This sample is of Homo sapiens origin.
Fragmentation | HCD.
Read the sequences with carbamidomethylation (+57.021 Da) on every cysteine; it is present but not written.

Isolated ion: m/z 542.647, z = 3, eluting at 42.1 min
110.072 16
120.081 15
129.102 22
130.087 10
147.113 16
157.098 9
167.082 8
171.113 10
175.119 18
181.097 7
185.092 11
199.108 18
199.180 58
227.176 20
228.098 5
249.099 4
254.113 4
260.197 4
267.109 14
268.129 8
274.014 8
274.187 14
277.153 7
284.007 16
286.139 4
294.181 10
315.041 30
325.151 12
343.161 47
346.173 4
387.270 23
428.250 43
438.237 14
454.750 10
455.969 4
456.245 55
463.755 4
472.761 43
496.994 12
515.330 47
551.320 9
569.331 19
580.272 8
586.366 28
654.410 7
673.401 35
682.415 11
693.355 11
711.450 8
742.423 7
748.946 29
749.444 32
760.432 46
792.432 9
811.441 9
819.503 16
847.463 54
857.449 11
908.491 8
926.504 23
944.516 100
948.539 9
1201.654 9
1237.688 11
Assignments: 157.098 = int. PS-CO, 167.082 = int. PS-H2O, 171.113 = int. GI, 175.119 = y1, 181.097 = int. PT-H2O, 185.092 = int. PS, 199.108 = int. PT, 199.180 = a2, 227.176 = b2, 268.129 = int. PTS-H2O, 274.187 = y2, 286.139 = int. PTS, 343.161 = int. PTSG, 387.270 = y3, 456.245 = int. PTSGI, 463.755 = y9-H2O++, 472.761 = y9++, 515.330 = y4, 551.320 = b6-H2O, 569.331 = b6, 586.366 = y5, 673.401 = y6, 682.415 = b7, 742.423 = y7-H2O, 760.432 = y7, 847.463 = y8, 926.504 = y9-H2O, 944.516 = y9, 1201.654 = y12
Call: LLPTSGIPSSSAQIVR
Estimated confidence: 99%
PTMs: none; Theoretical neutral mass: 1624.9148 Da; Share of listed intensity explained: 62%; Backbone bonds with an ion: 12 of 15